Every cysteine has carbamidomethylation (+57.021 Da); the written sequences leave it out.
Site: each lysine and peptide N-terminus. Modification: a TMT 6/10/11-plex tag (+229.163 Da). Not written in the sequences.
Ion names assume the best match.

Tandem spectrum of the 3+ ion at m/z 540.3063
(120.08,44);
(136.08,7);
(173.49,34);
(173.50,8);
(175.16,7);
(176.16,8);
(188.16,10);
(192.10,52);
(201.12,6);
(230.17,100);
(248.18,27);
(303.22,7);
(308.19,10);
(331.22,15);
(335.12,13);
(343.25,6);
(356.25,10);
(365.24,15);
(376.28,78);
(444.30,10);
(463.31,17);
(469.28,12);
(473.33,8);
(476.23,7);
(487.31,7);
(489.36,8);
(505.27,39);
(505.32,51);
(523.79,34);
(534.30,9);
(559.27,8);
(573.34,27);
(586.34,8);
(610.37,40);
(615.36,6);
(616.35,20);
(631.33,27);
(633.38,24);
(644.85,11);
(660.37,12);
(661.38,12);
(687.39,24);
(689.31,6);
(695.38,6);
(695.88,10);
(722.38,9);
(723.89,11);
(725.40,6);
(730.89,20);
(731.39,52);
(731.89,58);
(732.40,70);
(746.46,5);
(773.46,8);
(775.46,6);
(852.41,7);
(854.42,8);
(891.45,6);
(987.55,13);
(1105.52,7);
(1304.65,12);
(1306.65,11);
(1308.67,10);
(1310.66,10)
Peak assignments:
whole tag	230.17
a1	303.22
b1	331.22
y3	444.30
a3	473.33
prec-H2O+++	534.30
y4	573.34
y12++	644.85
y5	687.39
First choice: TVASATTANEIRR - high, 90%
PTMs: only the fixed ones | Chemical formula: C64[13C]4H120N21[15N]O23 | Explained intensity: 17% | Backbone bonds with an ion: 4 of 12 | Residues whose order the peaks leave open: V2-A8, I11-R13

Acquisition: Species: Sus scrofa domesticus. Conditions of this sample: strain: Large White; material: myocardial tissue. Protein digestion was performed with trypsin. The peptide ions were fragmented by HCD; the mass spectrometer was Orbitrap Fusion.